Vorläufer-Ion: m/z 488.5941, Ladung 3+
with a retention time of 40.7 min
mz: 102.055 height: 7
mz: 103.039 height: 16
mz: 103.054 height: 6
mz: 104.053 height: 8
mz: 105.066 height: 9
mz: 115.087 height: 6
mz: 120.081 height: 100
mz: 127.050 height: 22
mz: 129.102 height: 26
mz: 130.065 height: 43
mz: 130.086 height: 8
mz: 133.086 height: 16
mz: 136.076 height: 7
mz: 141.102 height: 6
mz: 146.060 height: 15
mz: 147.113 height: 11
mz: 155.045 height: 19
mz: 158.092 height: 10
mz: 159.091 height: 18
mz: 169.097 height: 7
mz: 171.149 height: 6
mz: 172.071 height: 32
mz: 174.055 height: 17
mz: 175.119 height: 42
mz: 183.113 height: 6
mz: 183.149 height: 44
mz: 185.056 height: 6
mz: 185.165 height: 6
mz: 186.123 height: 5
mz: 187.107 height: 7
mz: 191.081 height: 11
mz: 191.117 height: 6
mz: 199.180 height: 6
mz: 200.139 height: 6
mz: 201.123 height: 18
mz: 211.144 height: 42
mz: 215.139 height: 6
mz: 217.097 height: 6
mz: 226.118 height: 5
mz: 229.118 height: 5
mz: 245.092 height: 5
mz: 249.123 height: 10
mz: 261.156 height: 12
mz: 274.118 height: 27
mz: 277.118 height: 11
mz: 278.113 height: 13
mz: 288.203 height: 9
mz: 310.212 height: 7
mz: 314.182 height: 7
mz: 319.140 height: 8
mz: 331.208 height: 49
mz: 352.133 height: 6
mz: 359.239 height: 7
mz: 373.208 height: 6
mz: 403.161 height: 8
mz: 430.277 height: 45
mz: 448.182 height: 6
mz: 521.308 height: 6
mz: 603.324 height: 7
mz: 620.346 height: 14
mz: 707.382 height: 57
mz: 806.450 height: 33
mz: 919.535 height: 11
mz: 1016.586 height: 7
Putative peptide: GNFEPLVSW[Trp->Kynurenin]VGVR
Probability: 90%
Also possible: n/a
Modifications: oxidation to kynurenine on W9; Elemental formula: C67H102N18O19; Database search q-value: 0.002; Organism: Coprothermobacter proteolyticus; Precursor neutral mass: 1462.760 Da
Assignments: 102.06: immonium E | 120.08: immonium F | 155.05: b2-NH3 | 158.09: y1-NH3 | 159.09: immonium W | 169.10: int. VS-H2O | 172.07: b2 | 175.12: y1 | 183.15: int. PL-CO | 187.11: int. VS | 211.14: int. PL | 249.12: int. FE-CO | 277.12: int. FE | 278.11: int. SW[Trp->Kynurenin] | 310.21: int. PLV | 314.18: y3-NH3 | 319.14: b3 | 331.21: y3 | 430.28: y4 | 448.18: b4 | 603.32: y5-NH3 | 620.35: y5 | 707.38: y6 | 806.45: y7 | 919.54: y8 | 1016.59: y9

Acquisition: Conditions of this sample: organism: SEM1b microbial consortium (Ruminiclostridium thermocellum, Coprothermobacter proteolyticus, Methanothermobacter thermautotrophicus and others); material: cells from culture; medium: spruce cellulose medium; time: 13 h. Digest: trypsin. The instrument was Q Exactive, and the fragmentation method was HCD.